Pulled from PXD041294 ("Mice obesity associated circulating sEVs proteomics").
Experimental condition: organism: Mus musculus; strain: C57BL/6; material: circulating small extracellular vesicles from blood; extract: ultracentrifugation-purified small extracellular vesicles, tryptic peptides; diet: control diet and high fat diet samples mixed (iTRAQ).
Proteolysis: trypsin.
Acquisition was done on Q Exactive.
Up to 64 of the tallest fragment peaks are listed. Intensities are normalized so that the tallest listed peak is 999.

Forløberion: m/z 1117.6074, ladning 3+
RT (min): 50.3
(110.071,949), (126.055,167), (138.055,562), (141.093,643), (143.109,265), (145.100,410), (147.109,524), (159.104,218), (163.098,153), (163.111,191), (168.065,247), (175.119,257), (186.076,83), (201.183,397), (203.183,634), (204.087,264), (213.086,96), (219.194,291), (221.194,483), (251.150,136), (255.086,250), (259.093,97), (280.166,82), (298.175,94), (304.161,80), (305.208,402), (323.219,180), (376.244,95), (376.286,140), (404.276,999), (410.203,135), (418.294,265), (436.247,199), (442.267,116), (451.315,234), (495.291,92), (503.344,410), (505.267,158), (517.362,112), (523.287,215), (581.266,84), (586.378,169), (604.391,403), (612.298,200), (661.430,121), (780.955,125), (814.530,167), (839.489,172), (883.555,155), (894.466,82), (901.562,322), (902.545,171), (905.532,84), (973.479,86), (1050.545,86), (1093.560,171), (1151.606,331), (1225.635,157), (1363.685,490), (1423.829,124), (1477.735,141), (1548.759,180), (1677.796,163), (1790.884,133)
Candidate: [iTRAQ8plex]-VVTPLSPPTNLHLEANPDTGVLTVSW[Trp->Kynurenin]ER [85%]
Theoretical neutral mass: 3349.7825 Da | Precursor error: +5.3 ppm | Share of listed intensity explained: 43% | Neutral mass: 3349.800 Da
Peak labels:
- 110.071: immonium H
- 175.119: y1
- 280.166: internal VTP-H2O
- 298.175: internal VTP
- 304.161: y2
- 376.286: a1
- 404.276: b1
- 410.203: internal PPTN
- 503.344: b2
- 523.287: internal PPTNL
- 581.266: y4
- 586.378: b3-H2O
- 604.391: b3
- 780.955: b12²⁺
- 814.530: b5
- 883.555: b6-H2O
- 894.466: y7
- 901.562: b6
- 1050.545: y9
- 1151.606: y10
- 1225.635: y22²⁺
- 1363.685: y12
- 1423.829: b11
- 1477.735: y13
- 1548.759: y14
- 1677.796: y15
- 1790.884: y16